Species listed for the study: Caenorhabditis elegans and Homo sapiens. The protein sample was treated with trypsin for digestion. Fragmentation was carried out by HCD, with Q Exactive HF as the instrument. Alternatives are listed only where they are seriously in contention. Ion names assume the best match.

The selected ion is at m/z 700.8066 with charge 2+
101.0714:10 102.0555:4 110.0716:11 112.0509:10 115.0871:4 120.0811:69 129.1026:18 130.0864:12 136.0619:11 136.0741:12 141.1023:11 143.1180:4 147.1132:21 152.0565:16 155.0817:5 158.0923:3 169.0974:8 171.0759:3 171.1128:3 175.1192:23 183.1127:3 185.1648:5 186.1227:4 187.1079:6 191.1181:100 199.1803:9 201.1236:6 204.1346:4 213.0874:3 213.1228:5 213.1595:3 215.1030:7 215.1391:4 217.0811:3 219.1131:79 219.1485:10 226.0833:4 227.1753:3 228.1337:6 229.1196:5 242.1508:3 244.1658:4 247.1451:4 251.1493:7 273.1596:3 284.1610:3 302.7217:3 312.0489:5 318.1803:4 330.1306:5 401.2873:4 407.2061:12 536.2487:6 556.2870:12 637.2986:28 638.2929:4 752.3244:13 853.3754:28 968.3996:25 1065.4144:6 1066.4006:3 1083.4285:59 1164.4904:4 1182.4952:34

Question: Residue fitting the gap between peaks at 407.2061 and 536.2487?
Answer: Between the peaks lies a gap of 129.0426, matching glutamate (E), for which the residue mass is 129.0426.

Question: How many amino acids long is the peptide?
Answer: Peptide length = 12 residues.

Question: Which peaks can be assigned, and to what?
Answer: 175.1192 (y(1)) | 407.2061 (y(3)) | 536.2487 (y(4)) | 637.2986 (y(5)) | 752.3244 (y(6)) | 853.3754 (y(7)) | 968.3996 (y(8)) | 1083.4285 (y(9)) | 1182.4952 (y(10)) | 219.1131 (b(2)) | 318.1803 (b(3)) | 158.0923 (y(1)-17) | 1065.4144 (y(9)-18) | 1066.4006 (y(9)-17) | 1164.4904 (y(10)-18) | 191.1181 (a(2)) | 187.1079 (int(VD-28)) | 215.1030 (int(VD)) | 217.0811 (int(DT)) | 219.1485 (int(FV-28)) | 247.1451 (int(FV)) | 330.1306 (int(VDD)) | 102.0555 (imm E) | 120.0811 (imm F)

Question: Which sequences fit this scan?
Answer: AFVDDTDTETMR
Match probability: 0.99

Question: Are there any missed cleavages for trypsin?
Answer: No.